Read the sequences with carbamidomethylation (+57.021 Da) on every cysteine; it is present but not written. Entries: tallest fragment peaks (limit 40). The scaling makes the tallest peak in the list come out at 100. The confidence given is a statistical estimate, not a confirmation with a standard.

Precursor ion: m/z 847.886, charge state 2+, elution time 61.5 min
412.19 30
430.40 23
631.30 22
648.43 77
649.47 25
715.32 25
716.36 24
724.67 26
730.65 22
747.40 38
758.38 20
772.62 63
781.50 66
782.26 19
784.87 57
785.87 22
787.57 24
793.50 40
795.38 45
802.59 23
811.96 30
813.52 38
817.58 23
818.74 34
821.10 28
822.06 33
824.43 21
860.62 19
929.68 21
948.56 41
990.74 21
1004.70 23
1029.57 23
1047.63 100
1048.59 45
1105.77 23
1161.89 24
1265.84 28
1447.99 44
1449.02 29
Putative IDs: no reliable match
Observed mass: 1693.757 Da

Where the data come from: The sample was sourced from Homo sapiens. Protein digestion was performed with trypsin. Which instrument and fragmentation? LTQ Orbitrap Elite and CID. Fragment masses are of low resolution, good to about 0.5 m/z.